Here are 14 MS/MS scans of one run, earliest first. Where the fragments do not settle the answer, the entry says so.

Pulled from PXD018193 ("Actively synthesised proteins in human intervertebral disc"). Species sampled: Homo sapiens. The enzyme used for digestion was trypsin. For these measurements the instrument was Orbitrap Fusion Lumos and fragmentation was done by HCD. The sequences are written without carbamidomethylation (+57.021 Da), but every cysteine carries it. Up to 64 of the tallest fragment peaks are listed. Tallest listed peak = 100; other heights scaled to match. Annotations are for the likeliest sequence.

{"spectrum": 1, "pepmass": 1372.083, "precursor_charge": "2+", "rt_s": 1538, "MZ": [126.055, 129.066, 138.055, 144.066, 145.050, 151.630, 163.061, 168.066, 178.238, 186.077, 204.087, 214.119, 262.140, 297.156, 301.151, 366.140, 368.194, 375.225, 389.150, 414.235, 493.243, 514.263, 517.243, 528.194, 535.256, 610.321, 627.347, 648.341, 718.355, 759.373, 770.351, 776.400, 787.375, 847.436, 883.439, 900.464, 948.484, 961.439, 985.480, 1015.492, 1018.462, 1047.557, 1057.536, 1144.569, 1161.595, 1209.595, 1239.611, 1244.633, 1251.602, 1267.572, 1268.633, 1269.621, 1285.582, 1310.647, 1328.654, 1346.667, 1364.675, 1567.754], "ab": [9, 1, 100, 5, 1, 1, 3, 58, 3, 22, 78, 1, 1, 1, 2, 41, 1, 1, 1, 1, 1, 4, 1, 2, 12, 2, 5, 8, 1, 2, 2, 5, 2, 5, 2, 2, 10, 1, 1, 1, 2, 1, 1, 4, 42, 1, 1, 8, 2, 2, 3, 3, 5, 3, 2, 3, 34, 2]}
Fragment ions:
m/z 262.140: y2+
m/z 375.225: y3+
m/z 535.256: y4+
m/z 648.341: y5+
m/z 776.400: y6+
m/z 847.436: y7+
m/z 948.484: y8+
m/z 1047.557: y9+
m/z 214.119: b2+
m/z 514.263: b5+
m/z 627.347: b6+
m/z 787.375: b7+
m/z 900.464: b8+
m/z 1015.492: b9+
m/z 517.243: y4-H2O+
m/z 759.373: y6-NH3+
m/z 297.156: b3-H2O+
m/z 368.194: b4-H2O+
m/z 610.321: b6-NH3+
m/z 770.351: b7-NH3+
m/z 883.439: b8-NH3+
m/z 138.055: HexNAc fragment oxonium
m/z 144.066: HexNAc fragment oxonium
m/z 168.066: HexNAc-2H2O oxonium
m/z 186.077: HexNAc-H2O oxonium
m/z 204.087: HexNAc oxonium
m/z 366.140: HexHexNAc oxonium
m/z 528.194: Hex2HexNAc oxonium
m/z 1161.595: Y0+
m/z 1364.675: Y1+
m/z 1567.754: Y2+
m/z 301.151: int. TAQ
m/z 389.150: int. CID
m/z 414.235: int. TAQI
Best candidate: N(HexNAc3Hex6)VTAQICIDK
Confidence in the match: 0.90
Alternative assignments: none found
Bond coverage: 9 of 9
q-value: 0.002
Observed mass: 2742.151 Da

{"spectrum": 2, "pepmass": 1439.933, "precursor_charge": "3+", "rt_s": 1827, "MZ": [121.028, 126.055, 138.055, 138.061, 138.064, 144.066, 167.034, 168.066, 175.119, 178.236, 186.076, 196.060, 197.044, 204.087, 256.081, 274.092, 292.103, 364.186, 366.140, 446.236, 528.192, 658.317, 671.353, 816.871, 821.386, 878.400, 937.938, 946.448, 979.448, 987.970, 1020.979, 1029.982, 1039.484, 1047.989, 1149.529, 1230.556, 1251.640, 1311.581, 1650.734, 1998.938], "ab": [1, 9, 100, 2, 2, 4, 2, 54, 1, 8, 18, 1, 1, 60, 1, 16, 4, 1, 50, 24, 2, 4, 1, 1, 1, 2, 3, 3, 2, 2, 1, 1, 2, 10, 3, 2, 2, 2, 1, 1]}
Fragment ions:
m/z 175.119: y1+
m/z 446.236: y4+
m/z 658.317: y6+
m/z 821.386: y7+
m/z 878.400: y8+
m/z 979.448: y9+
m/z 364.186: b3+
m/z 671.353: b6+
m/z 138.055: HexNAc fragment oxonium
m/z 144.066: HexNAc fragment oxonium
m/z 168.066: HexNAc-2H2O oxonium
m/z 186.076: HexNAc-H2O oxonium
m/z 204.087: HexNAc oxonium
m/z 366.140: HexHexNAc oxonium
m/z 528.192: Hex2HexNAc oxonium
m/z 946.448: Y0++
m/z 1047.989: Y1++
m/z 1149.529: Y2++
m/z 1230.556: Y3++
m/z 1311.581: Y4++
Best candidate: TVYVHANQTGYPDPSSR plus an N-glycan near 2426 Da; its composition is open
Confidence in the match: 0.90
Alternative assignments: none found
Observed mass: 4316.777 Da

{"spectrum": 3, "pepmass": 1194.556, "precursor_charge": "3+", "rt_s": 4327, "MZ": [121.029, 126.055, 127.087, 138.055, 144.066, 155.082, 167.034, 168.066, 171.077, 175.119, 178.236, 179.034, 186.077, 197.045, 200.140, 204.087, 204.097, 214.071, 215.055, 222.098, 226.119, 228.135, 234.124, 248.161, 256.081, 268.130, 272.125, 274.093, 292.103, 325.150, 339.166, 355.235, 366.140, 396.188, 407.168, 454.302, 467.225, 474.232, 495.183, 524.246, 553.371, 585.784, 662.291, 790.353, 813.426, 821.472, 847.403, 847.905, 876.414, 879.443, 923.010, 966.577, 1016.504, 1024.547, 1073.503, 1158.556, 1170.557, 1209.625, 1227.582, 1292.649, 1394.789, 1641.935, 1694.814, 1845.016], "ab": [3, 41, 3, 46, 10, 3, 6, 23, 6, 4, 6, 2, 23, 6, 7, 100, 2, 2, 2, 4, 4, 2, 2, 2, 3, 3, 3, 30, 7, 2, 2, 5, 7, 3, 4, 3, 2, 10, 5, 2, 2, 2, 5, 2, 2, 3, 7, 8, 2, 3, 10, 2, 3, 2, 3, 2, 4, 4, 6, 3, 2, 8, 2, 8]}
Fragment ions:
m/z 248.161: y2+
m/z 813.426: y7+
m/z 355.235: b3+
m/z 454.302: b4+
m/z 553.371: b5+
m/z 966.577: b8+
m/z 1394.789: b12+
m/z 138.055: HexNAc fragment oxonium
m/z 144.066: HexNAc fragment oxonium
m/z 168.066: HexNAc-2H2O oxonium
m/z 186.077: HexNAc-H2O oxonium
m/z 204.087: HexNAc oxonium
m/z 366.140: HexHexNAc oxonium
m/z 821.472: Y0++
m/z 923.010: Y1++
m/z 1024.547: Y2++
m/z 1641.935: Y0+
m/z 1845.016: Y1+
m/z 200.140: int. QV-CO
m/z 228.135: int. QV
Best candidate: LLQVVYLHSNNITK with an N-glycan of about 1940 Da, composition not settled
Confidence in the match: 0.90
Alternative assignments: none found
Observed mass: 3580.646 Da

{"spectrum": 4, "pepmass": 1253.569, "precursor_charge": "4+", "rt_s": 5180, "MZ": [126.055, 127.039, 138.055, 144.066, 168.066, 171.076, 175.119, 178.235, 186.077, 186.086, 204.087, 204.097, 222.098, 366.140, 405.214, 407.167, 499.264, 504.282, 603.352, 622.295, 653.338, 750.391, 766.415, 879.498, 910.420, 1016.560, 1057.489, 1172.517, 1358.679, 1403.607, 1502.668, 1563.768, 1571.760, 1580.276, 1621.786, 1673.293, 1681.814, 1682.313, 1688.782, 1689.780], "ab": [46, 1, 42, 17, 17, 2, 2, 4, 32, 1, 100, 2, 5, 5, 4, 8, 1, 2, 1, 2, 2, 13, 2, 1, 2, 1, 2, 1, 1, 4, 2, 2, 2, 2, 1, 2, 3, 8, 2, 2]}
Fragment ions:
m/z 499.264: y4+
m/z 653.338: y6+
m/z 750.391: y7+
m/z 910.420: y8+
m/z 1057.489: y9+
m/z 1172.517: y10+
m/z 1403.607: y13+
m/z 1502.668: y14+
m/z 1688.782: y16+
m/z 405.214: b3+
m/z 504.282: b4+
m/z 603.352: b5+
m/z 766.415: b6+
m/z 879.498: b7+
m/z 1016.560: b8+
m/z 1358.679: b11+
m/z 138.055: HexNAc fragment oxonium
m/z 144.066: HexNAc fragment oxonium
m/z 168.066: HexNAc-2H2O oxonium
m/z 186.077: HexNAc-H2O oxonium
m/z 204.087: HexNAc oxonium
m/z 366.140: HexHexNAc oxonium
m/z 1580.276: Y0++
m/z 1681.814: Y1++
m/z 1682.313: Y1++ iso1
m/z 1689.780: y16+ iso1
Best candidate: YIQVVYLHNNNISVVGSSDFCPPGHNTK carrying about 1851 Da of N-glycan of unsettled composition, taking the precursor as the M+1 isotope peak
Confidence in the match: 0.90
Alternative assignments: none found
Observed mass: 5010.247 Da

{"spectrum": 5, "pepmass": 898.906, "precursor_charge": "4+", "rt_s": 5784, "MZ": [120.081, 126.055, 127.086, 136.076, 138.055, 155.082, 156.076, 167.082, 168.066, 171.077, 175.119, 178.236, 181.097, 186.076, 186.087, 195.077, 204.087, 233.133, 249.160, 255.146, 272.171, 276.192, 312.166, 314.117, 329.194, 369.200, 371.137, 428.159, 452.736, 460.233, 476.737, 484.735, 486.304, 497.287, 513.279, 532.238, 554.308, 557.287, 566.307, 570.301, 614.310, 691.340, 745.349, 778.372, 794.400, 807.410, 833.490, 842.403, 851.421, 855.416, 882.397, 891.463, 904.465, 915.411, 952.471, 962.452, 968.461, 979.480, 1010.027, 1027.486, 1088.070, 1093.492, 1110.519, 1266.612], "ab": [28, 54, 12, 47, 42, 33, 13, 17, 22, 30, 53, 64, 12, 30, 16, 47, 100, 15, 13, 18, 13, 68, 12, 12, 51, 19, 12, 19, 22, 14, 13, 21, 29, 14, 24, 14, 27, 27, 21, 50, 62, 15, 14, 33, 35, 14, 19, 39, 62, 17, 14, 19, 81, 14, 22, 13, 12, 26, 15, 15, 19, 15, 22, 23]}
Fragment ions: -
Best candidate: unassigned
Observed mass: 3591.595 Da

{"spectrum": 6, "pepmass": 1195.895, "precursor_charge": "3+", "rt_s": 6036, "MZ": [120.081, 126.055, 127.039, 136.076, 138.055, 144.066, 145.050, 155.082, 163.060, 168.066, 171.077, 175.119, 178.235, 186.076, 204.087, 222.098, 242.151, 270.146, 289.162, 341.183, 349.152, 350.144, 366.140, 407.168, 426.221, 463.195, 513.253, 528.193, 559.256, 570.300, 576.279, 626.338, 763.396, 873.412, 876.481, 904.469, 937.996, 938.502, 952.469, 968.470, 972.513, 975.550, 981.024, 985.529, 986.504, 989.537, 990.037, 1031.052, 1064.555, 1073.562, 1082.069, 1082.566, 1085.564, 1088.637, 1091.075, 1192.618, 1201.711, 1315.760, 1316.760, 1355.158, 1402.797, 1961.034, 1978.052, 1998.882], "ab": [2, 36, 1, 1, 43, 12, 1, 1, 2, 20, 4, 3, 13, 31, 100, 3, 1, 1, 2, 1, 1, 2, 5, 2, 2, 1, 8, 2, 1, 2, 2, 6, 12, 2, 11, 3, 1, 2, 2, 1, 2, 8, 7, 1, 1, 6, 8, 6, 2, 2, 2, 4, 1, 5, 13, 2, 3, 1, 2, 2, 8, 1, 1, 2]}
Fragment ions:
m/z 175.119: y1+
m/z 289.162: y2+
m/z 426.221: y3+
m/z 513.253: y4+
m/z 626.338: y5+
m/z 763.396: y6+
m/z 876.481: y7+
m/z 975.550: y8+
m/z 1088.637: y9+
m/z 1201.711: y10+
m/z 1315.760: y11+
m/z 1402.797: y12+
m/z 349.152: b3+
m/z 463.195: b4+
m/z 576.279: b5+
m/z 559.256: b5-NH3+
m/z 873.412: b8-NH3+
m/z 986.504: b9-NH3+
m/z 1085.564: b10-NH3+
m/z 138.055: HexNAc fragment oxonium
m/z 144.066: HexNAc fragment oxonium
m/z 168.066: HexNAc-2H2O oxonium
m/z 186.076: HexNAc-H2O oxonium
m/z 204.087: HexNAc oxonium
m/z 366.140: HexHexNAc oxonium
m/z 528.193: Hex2HexNAc oxonium
m/z 989.537: Y0++
m/z 1091.075: Y1++
m/z 1192.618: Y2++
m/z 1978.052: Y0+
m/z 120.081: immonium F
m/z 990.037: Y0++ iso1
m/z 1316.760: y11+ iso1
Best candidate: NSFNISNLLVLHLSHNR carrying about 1607 Da of N-glycan of unsettled composition, taking the precursor as the M+1 isotope peak
Confidence in the match: 0.90
Alternative assignments: none found
Observed mass: 3584.663 Da

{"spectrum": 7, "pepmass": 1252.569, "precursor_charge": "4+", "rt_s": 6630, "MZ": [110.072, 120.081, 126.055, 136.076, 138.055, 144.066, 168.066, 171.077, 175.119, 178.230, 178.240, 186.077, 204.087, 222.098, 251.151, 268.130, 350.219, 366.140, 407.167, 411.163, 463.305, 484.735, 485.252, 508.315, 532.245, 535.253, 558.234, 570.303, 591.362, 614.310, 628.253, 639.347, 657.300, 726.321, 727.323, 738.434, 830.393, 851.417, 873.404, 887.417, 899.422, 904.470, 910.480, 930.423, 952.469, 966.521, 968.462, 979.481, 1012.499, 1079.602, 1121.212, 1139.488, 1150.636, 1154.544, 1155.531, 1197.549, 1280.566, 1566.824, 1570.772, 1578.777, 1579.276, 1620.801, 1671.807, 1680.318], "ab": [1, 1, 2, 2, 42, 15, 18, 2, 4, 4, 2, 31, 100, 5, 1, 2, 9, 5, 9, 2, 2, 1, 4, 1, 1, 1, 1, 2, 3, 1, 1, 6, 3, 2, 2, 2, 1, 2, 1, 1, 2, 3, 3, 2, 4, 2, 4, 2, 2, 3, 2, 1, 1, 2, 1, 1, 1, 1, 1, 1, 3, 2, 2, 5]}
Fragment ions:
m/z 175.119: y1+
m/z 639.347: y5+
m/z 350.219: b3+
m/z 463.305: b4+
m/z 591.362: b5+
m/z 738.434: b6+
m/z 966.521: b8+
m/z 1079.602: b9+
m/z 1150.636: b10+
m/z 1566.824: b14+
m/z 138.055: HexNAc fragment oxonium
m/z 144.066: HexNAc fragment oxonium
m/z 168.066: HexNAc-2H2O oxonium
m/z 186.077: HexNAc-H2O oxonium
m/z 204.087: HexNAc oxonium
m/z 366.140: HexHexNAc oxonium
m/z 1578.777: Y0++
m/z 1680.318: Y1++
m/z 251.151: int. IH
m/z 110.072: immonium H
m/z 120.081: immonium F
m/z 136.076: immonium Y
m/z 1579.276: Y0++ iso1
Best candidate: VIHLQFNNIASITDDTFCKANDTSYIR carrying about 1851 Da of N-glycan of unsettled composition
Confidence in the match: 0.90
Alternative assignments: none found
Observed mass: 5006.247 Da

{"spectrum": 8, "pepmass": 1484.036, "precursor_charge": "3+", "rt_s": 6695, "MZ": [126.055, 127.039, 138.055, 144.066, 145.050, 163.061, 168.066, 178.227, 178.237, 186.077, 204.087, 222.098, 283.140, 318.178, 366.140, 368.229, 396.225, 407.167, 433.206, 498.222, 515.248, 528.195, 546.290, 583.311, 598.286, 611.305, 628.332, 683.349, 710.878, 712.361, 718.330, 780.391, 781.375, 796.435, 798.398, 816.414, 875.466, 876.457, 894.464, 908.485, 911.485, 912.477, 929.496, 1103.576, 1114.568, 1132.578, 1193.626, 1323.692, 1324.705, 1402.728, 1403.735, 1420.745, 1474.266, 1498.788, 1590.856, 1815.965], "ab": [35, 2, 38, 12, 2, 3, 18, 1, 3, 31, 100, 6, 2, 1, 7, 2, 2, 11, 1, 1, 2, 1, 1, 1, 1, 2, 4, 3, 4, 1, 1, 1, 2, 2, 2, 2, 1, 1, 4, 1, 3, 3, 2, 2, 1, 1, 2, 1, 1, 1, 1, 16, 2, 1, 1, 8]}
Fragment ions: -
Best candidate: no reliable match
Observed mass: 4449.086 Da

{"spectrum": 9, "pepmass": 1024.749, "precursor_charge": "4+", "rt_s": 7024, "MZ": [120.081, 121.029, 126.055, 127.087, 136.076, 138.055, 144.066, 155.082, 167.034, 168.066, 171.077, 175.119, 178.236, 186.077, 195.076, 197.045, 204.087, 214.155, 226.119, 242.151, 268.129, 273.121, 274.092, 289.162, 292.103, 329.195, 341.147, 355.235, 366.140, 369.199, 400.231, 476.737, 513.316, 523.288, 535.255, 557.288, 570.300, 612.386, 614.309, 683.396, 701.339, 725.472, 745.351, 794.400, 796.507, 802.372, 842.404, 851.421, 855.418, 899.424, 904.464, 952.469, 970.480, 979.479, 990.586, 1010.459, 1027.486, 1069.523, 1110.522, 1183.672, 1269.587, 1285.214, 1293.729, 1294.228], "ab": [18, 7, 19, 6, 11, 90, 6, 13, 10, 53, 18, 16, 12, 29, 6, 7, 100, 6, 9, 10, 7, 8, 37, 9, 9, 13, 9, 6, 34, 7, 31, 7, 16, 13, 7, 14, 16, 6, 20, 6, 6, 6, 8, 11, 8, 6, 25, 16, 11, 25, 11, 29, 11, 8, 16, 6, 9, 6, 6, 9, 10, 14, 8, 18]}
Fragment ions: -
Best candidate: none found
Observed mass: 4094.967 Da

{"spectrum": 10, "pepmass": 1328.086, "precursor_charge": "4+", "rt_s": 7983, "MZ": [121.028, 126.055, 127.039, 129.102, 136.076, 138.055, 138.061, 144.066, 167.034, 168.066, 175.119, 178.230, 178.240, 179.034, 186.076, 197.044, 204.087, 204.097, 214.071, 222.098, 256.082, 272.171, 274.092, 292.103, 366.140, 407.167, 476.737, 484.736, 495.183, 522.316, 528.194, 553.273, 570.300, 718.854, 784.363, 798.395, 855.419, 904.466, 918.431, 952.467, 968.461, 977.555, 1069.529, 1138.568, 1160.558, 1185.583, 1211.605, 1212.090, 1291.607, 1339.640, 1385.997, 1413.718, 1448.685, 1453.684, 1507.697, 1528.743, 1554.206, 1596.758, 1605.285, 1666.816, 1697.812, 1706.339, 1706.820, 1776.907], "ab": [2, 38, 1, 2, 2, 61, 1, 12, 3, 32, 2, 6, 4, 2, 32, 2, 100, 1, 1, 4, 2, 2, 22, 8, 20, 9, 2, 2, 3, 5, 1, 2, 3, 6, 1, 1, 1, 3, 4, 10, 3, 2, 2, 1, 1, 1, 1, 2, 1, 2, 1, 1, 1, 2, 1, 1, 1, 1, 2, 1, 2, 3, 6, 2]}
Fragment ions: -
Best candidate: unassigned
Observed mass: 5308.315 Da

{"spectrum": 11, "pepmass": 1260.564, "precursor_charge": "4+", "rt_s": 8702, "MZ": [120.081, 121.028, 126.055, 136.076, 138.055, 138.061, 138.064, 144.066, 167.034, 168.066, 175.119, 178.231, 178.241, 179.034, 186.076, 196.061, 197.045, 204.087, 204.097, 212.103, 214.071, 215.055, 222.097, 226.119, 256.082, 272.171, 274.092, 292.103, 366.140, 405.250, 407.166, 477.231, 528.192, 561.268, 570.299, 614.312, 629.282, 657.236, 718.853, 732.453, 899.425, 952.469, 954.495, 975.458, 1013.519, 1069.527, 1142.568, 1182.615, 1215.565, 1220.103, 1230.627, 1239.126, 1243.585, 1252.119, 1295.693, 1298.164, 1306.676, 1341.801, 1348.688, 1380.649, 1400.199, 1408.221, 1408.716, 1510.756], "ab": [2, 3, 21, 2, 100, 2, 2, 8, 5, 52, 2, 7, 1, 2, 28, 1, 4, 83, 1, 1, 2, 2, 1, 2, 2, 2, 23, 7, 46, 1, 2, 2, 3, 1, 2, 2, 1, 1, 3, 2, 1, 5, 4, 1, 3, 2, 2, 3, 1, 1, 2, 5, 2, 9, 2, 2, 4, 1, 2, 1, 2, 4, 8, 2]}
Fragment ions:
m/z 477.231: y4+
m/z 954.495: y8+
m/z 1069.527: y9+
m/z 1182.615: y10+
m/z 1295.693: y11+
m/z 561.268: b5+
m/z 138.055: HexNAc fragment oxonium
m/z 144.066: HexNAc fragment oxonium
m/z 168.066: HexNAc-2H2O oxonium
m/z 186.076: HexNAc-H2O oxonium
m/z 204.087: HexNAc oxonium
m/z 366.140: HexHexNAc oxonium
m/z 528.192: Hex2HexNAc oxonium
m/z 1306.676: Y0++
m/z 1408.221: Y1++
m/z 120.081: immonium F
m/z 1408.716: Y1++ iso1
Best candidate: AFENVTDLQWLILDHNLLENSK with an N-glycan of about 2426 Da, composition not settled, taking the precursor as the M+1 isotope peak
Confidence in the match: 0.90
Alternative assignments: none found
Observed mass: 5038.227 Da

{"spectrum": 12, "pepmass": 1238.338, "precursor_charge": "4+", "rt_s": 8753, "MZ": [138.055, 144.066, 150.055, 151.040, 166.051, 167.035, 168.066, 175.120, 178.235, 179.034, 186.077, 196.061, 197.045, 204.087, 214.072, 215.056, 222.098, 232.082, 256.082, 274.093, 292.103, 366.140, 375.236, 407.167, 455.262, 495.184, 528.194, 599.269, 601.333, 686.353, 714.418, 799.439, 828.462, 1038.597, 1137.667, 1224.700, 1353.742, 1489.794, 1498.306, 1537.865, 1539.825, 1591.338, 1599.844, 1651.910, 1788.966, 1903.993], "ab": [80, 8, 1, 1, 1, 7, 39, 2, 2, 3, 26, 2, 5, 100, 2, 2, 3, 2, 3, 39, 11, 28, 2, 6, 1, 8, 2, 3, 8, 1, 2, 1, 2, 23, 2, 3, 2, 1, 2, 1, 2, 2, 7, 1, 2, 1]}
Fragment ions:
m/z 175.120: y1+
m/z 375.236: y3+
m/z 601.333: y5+
m/z 714.418: y6+
m/z 828.462: y7+
m/z 1038.597: y9+
m/z 1137.667: y10+
m/z 1224.700: y11+
m/z 1353.742: y12+
m/z 1537.865: y14+
m/z 1651.910: y15+
m/z 1788.966: y16+
m/z 1903.993: y17+
m/z 455.262: b4+
m/z 686.353: b6-NH3+
m/z 799.439: b7-NH3+
m/z 138.055: HexNAc fragment oxonium
m/z 144.066: HexNAc fragment oxonium
m/z 168.066: HexNAc-2H2O oxonium
m/z 186.077: HexNAc-H2O oxonium
m/z 204.087: HexNAc oxonium
m/z 274.093: NeuAc-H2O oxonium
m/z 292.103: NeuAc oxonium
m/z 366.140: HexHexNAc oxonium
m/z 528.194: Hex2HexNAc oxonium
m/z 1498.306: Y0++
m/z 1599.844: Y1++
Best candidate: LNNLTFLYLDHNALESVPLNLPESLR with an N-glycan of about 1955 Da, composition not settled
Confidence in the match: 0.90
Alternative assignments: none found
Observed mass: 4949.323 Da

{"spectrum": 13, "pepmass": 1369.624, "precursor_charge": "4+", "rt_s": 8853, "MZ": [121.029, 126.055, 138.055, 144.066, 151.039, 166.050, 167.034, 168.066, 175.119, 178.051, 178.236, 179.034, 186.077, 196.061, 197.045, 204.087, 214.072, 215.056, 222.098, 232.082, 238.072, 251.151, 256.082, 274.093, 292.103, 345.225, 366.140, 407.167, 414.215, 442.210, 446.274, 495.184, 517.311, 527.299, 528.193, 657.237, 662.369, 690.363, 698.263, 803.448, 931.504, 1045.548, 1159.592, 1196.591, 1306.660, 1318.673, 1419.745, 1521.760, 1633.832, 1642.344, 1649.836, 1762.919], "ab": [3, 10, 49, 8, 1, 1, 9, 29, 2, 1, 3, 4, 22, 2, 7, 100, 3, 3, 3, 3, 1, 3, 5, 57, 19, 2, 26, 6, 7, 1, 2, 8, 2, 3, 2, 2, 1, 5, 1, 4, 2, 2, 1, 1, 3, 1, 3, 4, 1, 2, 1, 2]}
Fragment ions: -
Best candidate: unidentified
Observed mass: 5474.467 Da

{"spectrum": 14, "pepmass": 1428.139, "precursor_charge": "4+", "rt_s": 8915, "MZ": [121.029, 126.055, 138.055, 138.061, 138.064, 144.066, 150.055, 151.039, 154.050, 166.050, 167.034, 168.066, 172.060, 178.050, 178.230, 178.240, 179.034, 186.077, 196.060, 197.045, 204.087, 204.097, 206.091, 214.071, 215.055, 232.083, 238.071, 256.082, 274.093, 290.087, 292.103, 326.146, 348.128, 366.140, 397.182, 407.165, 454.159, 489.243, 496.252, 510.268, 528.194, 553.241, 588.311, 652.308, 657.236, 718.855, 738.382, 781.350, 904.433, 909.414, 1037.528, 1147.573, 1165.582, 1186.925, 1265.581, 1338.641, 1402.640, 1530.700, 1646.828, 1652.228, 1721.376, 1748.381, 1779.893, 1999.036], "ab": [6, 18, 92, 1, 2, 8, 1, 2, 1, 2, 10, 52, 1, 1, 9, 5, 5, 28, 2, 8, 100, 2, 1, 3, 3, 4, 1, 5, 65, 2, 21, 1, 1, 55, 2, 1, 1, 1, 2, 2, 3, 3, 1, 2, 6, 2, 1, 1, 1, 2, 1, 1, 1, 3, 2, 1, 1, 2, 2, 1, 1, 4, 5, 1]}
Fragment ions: -
Best candidate: no confident match
Observed mass: 5708.527 Da